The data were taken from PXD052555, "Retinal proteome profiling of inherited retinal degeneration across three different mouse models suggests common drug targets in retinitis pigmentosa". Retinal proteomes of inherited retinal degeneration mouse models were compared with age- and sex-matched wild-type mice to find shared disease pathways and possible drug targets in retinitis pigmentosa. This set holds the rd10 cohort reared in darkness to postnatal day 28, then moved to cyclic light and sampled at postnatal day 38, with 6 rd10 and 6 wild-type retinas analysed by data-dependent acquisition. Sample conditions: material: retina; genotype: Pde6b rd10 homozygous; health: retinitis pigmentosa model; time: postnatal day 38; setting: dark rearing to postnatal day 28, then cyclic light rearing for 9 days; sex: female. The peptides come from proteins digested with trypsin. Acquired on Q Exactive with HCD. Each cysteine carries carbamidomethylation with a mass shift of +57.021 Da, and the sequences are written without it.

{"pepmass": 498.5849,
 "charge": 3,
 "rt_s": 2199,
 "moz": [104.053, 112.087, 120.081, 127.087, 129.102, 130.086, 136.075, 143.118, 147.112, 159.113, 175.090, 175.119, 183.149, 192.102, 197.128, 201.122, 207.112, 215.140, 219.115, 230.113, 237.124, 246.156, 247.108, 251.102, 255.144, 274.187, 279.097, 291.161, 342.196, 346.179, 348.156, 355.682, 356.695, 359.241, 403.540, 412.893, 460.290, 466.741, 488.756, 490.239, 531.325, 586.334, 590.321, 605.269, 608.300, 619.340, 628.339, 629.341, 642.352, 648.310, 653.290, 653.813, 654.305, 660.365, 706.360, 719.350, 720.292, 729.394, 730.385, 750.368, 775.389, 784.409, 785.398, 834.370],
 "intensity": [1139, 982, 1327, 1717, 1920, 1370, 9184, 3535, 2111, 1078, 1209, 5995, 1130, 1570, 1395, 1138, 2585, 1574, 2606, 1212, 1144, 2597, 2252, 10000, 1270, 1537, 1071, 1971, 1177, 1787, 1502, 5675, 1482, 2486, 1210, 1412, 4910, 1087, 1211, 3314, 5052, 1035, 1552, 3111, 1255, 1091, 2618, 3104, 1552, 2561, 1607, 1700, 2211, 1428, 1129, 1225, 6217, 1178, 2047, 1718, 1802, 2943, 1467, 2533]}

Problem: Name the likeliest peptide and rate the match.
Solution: AYRQEADEATLAR
Match probability: 0.99

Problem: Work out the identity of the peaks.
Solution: 136.075 [Imm-Y] | 175.119 [y1] | 531.325 [y5] | 460.290 [y4] | 246.156 [y2] | 207.112 [a2] | 648.310 [b5] | 834.370 [b7] | 359.241 [y3] | 775.389 [y7] | 642.352 [y6-H2O] | 660.365 [y6] | 719.350 [b6] | 112.087 [Imm-R-NH3]

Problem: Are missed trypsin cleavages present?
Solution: The number of missed sites is 1: after R3.